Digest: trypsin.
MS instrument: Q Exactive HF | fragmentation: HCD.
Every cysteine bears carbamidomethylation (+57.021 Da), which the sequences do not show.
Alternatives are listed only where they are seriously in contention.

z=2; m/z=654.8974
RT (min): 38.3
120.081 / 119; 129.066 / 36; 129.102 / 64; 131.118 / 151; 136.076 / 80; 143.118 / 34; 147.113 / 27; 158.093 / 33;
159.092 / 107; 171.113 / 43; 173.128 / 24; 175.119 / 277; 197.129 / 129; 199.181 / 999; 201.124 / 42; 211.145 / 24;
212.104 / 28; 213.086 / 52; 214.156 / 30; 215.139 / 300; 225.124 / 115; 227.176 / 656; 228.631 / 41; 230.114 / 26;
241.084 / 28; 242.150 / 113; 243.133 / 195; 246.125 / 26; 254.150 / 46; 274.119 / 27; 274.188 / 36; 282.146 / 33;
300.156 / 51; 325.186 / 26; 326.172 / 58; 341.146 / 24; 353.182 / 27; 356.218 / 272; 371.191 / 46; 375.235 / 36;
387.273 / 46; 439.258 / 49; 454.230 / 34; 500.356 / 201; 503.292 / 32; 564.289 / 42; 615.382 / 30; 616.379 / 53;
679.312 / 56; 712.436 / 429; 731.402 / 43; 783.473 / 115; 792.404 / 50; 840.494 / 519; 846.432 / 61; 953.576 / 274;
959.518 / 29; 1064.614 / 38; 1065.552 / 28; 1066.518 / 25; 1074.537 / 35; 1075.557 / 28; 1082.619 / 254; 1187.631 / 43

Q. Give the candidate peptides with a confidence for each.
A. LLELGAPDIIVR [99%]

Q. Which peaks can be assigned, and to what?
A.
129.066: GA internal
143.118: LG-CO internal
158.093: y1-NH3
171.113: LG internal
175.119: y1
199.181: a2
213.086: PD internal
215.139: LE-CO internal
225.124: LE-H2O internal
227.176: b2
242.150: LGA internal
243.133: LE internal
274.188: y2
282.146: ELG-H2O internal
300.156: ELG internal
326.172: PDI internal
341.146: GAPD internal
356.218: b3
371.191: ELGA internal
387.273: y3
439.258: PDII internal
500.356: y4
615.382: y5
712.436: y6
783.473: y7
840.494: y8
953.576: y9
1064.614: y10-H2O
1082.619: y10

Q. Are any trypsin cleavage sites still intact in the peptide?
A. It has none.

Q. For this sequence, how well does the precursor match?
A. theoretical_mz=654.8979; error=-0.8 ppm.

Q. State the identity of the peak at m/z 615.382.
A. You are looking at y5 at m/z 615.382, which corresponds to the last 5 residues (DIIVR), charge 1+.